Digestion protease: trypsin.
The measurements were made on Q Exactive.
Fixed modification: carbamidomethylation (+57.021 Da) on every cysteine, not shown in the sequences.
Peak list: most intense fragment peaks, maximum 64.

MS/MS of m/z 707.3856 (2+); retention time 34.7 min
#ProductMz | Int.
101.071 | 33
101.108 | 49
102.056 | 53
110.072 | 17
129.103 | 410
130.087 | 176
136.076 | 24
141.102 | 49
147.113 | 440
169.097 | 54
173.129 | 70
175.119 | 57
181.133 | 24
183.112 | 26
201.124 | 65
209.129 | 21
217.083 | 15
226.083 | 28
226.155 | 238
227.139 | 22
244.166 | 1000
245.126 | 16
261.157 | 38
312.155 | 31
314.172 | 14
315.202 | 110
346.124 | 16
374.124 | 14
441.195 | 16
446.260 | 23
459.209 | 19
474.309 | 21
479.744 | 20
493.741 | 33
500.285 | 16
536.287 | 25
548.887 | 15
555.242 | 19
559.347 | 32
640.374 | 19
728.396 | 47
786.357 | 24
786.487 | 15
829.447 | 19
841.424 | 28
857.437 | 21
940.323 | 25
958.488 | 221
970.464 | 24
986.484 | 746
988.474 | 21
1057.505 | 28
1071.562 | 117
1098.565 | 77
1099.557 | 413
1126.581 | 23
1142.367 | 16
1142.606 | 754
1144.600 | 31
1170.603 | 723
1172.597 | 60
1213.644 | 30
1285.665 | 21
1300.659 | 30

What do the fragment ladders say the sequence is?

A neutral mass of 1412.757 Da follows from the precursor at m/z 707.3856 with charge 2+.

The y ladder begins at 19.018 (water plus a proton) and is read from the C-terminus:
y1 147.113: +128.095 = K
y2 244.166: +97.053 = P
y3 315.202: +71.036 = A
y ion 1213.644: +898.442 = an unread stretch
How far from the last y ion to MH+? 200.12 = a gap, perhaps L/I + S, or T + V

b fragments, read from the N-terminus, starting with one proton (1.007):
b2 201.124: +200.117 = a gap, perhaps L/I + S, or T + V
b4 459.209: +258.085 = tentatively E + E
b6 728.396: +269.187 = a gap, perhaps L/I + R
b7 857.437: +129.041 = E
b8 986.484: +129.047 = E
b9 1099.557: +113.073 = L/I
b10 1170.603: +71.046 = A
The gap from the last b ion to the whole peptide (MH+, less water) is 225.15, which corresponds to a gap, perhaps K + P

That gives [200.117 Da][258.085 Da][269.187 Da]EELAPK; these steps do not settle the rest. L stands for leucine or isoleucine, which have the same mass.

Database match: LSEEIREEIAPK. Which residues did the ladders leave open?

LS weighs 200.116, for the gap of 200.117.
EE weighs 258.085, for the gap of 258.085.
IR weighs 269.185, for the gap of 269.187.
Total: 1412.751 Da calculated, 1412.757 Da from the precursor.

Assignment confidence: 0.99
Peak annotations: 101.108 is immonium K, 102.056 is immonium E, 129.103 is y1-H2O, 130.087 is y1-NH3, 141.102 is internal AP-CO, 147.113 is y1, 169.097 is internal AP, 173.129 is a2, 183.112 is b2-H2O, 201.124 is b2, 217.083 is internal SE, 226.155 is y2-H2O, 227.139 is y2-NH3, 244.166 is y2, 312.155 is b3-H2O, 314.172 is internal EIA, 315.202 is y3, 346.124 is internal SEE, 441.195 is b4-H2O, 459.209 is b4, 493.741 is b8++, 728.396 is b6, 829.447 is a7, 857.437 is b7, 958.488 is a8, 986.484 is b8, 1099.557 is b9, 1142.606 is a10, 1170.603 is b10, 1213.644 is y10